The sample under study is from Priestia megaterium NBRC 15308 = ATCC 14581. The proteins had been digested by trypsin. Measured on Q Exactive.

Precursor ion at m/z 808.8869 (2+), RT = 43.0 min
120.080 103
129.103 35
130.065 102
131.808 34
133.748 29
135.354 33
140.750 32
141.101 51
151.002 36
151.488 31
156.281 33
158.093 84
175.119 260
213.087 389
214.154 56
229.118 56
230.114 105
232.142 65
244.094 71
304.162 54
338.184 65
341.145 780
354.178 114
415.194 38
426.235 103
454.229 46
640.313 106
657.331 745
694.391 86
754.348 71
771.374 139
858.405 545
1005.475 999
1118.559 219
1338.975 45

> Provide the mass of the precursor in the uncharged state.
Using (m/z − 1.00728) × 2, the mass is 1615.759 Da.

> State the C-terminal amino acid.
Residue: arginine (R).

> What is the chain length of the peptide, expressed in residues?
Length: 14 residues.

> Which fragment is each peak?
175.119 y1, 304.162 y2, 657.331 y5, 771.374 y6, 858.405 y7, 1005.475 y8, 1118.559 y9, 158.093 y1-NH3, 415.194 y3-NH3, 754.348 y6-NH3, 213.087 int. PD, 244.094 int. DQ, 341.145 int. PDQ, 354.178 int. PQQ, 454.229 int. PDQI, 120.080 imm F

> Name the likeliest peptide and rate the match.
GTPDQIFSNPQQER (99%)

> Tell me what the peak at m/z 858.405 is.
m/z 858.405 is assigned as y7, that is, the last 7 residues (SNPQQER), charge 1+.

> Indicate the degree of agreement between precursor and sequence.
Calc. m/z 808.8868, error +0.1 ppm.